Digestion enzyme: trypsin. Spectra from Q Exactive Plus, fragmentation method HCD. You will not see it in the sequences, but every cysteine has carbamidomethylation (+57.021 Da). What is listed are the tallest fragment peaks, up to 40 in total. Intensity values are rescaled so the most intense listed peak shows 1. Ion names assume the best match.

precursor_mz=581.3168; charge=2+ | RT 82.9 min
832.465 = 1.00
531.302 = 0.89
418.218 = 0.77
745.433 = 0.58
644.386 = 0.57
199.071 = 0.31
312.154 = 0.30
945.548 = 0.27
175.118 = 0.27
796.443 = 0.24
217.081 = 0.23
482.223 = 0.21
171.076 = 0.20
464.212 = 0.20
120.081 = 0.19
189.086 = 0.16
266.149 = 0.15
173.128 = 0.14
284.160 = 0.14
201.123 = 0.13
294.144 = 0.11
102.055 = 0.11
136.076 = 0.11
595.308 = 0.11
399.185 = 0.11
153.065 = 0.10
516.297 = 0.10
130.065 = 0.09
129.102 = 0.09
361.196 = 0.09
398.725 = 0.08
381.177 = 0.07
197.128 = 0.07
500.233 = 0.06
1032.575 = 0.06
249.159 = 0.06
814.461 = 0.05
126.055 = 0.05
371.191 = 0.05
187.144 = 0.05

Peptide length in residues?
Peptide length = 10 residues.

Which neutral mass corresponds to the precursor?
Computed: 1160.619 Da. Method: (m/z − 1.00728) × 2.

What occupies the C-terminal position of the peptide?
Arginine, symbol R.

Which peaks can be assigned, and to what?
{"y1": 175.118, "y2": 361.196, "y3": 418.218, "y4": 531.302, "y5": 644.386, "y6": 745.433, "y7": 832.465, "y8": 945.548, "y9": 1032.575, "b2": 217.081, "y7-H2O": 814.461, "b2-H2O": 199.071, "b3-H2O": 312.154, "b4-H2O": 399.185, "b5-H2O": 500.233, "a1": 102.055, "a2": 189.086, "int SL-CO": 173.128, "int SL": 201.123}

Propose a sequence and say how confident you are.
#1 ESLSTIIGWR 99%